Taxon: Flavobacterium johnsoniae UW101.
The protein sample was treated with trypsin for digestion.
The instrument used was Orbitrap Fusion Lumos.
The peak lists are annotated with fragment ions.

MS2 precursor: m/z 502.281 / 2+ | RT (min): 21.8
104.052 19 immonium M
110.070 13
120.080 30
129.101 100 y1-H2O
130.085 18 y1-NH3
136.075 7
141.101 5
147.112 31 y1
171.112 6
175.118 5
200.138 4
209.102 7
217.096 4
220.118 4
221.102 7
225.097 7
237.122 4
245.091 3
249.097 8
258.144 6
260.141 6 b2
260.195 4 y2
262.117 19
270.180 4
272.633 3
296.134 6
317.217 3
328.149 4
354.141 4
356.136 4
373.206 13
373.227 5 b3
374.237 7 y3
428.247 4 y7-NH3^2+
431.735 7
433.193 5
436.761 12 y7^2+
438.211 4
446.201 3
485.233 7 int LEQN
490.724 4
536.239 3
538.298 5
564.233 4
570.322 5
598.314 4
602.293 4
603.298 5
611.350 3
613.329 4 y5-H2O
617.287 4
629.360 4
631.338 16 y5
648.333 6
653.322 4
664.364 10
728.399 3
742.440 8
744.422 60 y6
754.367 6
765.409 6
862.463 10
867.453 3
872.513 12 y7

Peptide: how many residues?
Length: 8 residues.

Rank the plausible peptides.
MKLEQNIK
Chance of being right: 95%

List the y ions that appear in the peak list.
y1, y2, y3, y5, y6 and y7.

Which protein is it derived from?
UDP-glucose/GDP-mannose dehydrogenase (Fjoh_0356, A5FN34), residues 1 to 8.